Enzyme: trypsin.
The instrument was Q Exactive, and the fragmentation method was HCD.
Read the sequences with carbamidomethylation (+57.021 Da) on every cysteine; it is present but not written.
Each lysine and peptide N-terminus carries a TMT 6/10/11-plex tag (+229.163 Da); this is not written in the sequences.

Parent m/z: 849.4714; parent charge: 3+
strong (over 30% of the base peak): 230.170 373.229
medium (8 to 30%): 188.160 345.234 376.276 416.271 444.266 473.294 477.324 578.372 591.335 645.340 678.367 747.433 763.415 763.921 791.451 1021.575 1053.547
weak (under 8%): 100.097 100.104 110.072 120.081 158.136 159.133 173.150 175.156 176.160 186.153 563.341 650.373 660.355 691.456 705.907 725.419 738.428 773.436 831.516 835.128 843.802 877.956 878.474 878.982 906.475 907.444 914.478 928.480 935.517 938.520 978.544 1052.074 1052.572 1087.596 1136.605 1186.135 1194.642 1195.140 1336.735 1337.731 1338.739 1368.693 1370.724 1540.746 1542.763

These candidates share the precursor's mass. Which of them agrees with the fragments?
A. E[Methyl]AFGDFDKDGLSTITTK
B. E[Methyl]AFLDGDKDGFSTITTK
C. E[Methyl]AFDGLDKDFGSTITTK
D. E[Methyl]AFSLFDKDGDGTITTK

Answer: D

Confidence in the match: 0.90
Fragment assignments: imm F (120.081) | whole tag (230.170) | a1 (345.234) | b1 (373.229) | y1 (376.276) | a2 (416.271) | b2 (444.266) | int DK (473.294) | y2 (477.324) | a3 (563.341) | y3 (578.372) | b3 (591.335) | int DKDG (645.340) | a4 (650.373) | b4-H2O (660.355) | b4 (678.367) | y4 (691.456) | b8++ (705.907) | y10-H2O++ (738.428) | y10++ (747.433) | b9++ (763.415) | b9++ iso1 (763.921) | b5-H2O (773.436) | b5 (791.451) | y6-H2O (831.516) | precursor-NH3+++ (843.802) | b12++ (877.956) | y12++ (878.474) | y12++ iso1 (878.982) | b13++ (928.480) | b6 (938.520) | y14++ (978.544) | y8 (1021.575) | y15++ (1052.074) | y15++ iso1 (1052.572) | b7 (1053.547) | y16++ (1087.596) | y9 (1136.605)